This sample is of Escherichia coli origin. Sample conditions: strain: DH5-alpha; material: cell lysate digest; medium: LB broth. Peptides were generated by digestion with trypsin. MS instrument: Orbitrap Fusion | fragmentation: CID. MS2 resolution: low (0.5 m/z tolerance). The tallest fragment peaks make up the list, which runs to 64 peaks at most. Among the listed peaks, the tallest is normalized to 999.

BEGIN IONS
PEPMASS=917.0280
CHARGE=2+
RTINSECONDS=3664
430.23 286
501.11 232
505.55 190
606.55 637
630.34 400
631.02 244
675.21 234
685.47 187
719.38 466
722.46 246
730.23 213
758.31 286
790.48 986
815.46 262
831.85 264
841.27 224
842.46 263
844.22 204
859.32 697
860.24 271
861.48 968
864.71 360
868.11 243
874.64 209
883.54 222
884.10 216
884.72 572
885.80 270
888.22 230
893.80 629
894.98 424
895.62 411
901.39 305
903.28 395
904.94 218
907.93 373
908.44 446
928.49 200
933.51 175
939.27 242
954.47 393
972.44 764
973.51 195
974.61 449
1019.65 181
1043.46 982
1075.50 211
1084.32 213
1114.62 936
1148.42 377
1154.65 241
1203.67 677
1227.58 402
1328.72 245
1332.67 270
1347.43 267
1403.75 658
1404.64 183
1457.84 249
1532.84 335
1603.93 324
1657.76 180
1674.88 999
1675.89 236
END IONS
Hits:
1) (tmt)-AEAEQTLAALTEK(tmt) (near certain, 99%)
Chemical formula: C74[13C]8H139N17[15N]2O27 | Mass error: +6.4 ppm | Source protein: UPF0381 protein YfcZ (yfcZ, P0AD33) | Taxon: Escherichia coli | Observed mass: 1832.041 Da
Labelled peaks: 430.23 b2+, 501.11 b3+, 630.34 b4+, 719.38 y4+, 758.31 b5+, 790.48 y5+, 842.46 b6-NH3+, 859.32 b6+, 860.24 b6+ M+1, 861.48 y6+, 908.44 parent-H2O++, 954.47 b7-H2O+, 972.44 b7+, 973.51 b7+ M+1, 974.61 y7+, 1043.46 b8+, 1075.50 y8+, 1114.62 b9+, 1203.67 y9+, 1227.58 b10+, 1328.72 b11+, 1332.67 y10+, 1403.75 y11+, 1404.64 y11+ M+1, 1457.84 b12+, 1532.84 y12+